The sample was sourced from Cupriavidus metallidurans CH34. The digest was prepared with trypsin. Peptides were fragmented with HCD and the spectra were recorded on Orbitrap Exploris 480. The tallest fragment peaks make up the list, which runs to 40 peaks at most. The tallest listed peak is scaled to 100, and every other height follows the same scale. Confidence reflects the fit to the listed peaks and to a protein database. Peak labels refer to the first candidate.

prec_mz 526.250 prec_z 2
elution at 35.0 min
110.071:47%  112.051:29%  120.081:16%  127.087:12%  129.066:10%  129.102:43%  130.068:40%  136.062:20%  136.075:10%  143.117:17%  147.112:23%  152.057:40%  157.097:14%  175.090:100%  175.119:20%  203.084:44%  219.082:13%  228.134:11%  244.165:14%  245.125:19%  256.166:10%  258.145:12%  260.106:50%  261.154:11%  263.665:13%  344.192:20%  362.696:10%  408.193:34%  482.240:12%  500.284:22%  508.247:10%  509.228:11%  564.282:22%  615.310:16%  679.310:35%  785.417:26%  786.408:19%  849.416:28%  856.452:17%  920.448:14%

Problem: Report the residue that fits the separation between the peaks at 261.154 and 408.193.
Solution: Spacing 147.039 -> methionine (M) with oxidation, residue mass 147.035.

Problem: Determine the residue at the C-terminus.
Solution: Lysine (K)

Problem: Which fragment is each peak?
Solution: y1 +K at 147.112, y2 +N at 261.154, y3 +M(ox) at 408.193, y5 +GV at 564.282, y6 +D at 679.310, y8 +GL at 849.416, y9 +A at 920.448, b2 +MA at 203.084, b3 +G at 260.106, y1-H2O at 129.102, y3-CH4SO at 344.192, y5-CH4SO at 500.284, y6-CH4SO at 615.310, y8-CH4SO at 785.417, y9-CH4SO at 856.452, a2 at 175.090

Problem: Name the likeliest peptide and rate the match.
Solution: MAGLDGVM(ox)NK
ID confidence: almost certain, 99%

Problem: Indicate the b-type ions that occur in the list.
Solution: b2 and b3.

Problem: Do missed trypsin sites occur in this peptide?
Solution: The peptide contains none.

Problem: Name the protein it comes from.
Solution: Glutamine synthetase (glnA, Q1LLN5), residues 379 to 388.